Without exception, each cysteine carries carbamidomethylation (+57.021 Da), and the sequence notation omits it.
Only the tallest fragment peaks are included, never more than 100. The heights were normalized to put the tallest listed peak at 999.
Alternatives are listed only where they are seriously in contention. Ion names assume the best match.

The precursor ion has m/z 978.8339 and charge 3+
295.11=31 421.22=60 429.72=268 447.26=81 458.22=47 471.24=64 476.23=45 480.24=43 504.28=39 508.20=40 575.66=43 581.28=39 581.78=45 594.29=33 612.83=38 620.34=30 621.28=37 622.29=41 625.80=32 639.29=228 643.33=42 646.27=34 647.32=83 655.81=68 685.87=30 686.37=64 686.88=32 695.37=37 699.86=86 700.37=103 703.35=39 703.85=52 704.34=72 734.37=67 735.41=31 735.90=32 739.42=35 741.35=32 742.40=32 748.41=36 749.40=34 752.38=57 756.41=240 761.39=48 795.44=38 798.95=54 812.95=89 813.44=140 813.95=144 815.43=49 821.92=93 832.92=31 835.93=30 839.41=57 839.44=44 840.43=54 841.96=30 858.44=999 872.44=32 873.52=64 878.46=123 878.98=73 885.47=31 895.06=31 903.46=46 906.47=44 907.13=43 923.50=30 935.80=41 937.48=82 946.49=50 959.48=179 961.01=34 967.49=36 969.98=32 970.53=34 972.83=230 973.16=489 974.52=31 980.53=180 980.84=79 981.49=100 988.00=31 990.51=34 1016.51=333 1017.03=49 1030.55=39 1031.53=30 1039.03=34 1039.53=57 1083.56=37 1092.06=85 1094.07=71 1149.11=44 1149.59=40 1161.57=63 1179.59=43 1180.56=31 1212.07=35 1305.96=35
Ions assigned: 858.44 is y9, 973.16 is p-NH3+++, 1016.51 is y11, 429.72 is y9++, 756.41 is b14++, 972.83 is p-H2O+++, 639.29 is b6, 959.48 is y10, 878.46 is b16++, 700.37 is b13++ 13C, 812.95 is b15++, 699.86 is b13++, 1092.06 is y21++, 655.81 is y13++, 734.37 is b7-H2O, 686.37 is y7-H2O, 471.24 is y10-H2O++, 1161.57 is y12-H2O, 1039.53 is y20-H2O++, 752.38 is b7, 839.41 is b8, 840.43 is y9-H2O, 761.39 is y8, 458.22 is b5-H2O, 476.23 is b5, 581.78 is y12-NH3++, 480.24 is y10++, 1179.59 is y12, 643.33 is b12++, 581.28 is y12-H2O++, 703.35 is y14-H2O++, 621.28 is b6-H2O, 1083.56 is y21-NH3++, 1039.03 is b19++
Possible identities:
  ISSTSYISNGKFLLLMYGTPGTNSGAVR | 0.90
PTMs: none
Elemental formula: C130H208N34O41S
Theoretical neutral mass: 2933.4957 Da
Explained intensity: 58%
Bond coverage: 13 of 27

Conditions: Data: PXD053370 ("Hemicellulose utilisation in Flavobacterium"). Organism of origin: Flavobacterium sp. F52. Experimental condition: strain: DSM2064 (UW101); material: whole cells; medium: minimal A medium with glucose. Enzyme used for proteolysis: trypsin. Note that the instrument was Orbitrap Fusion.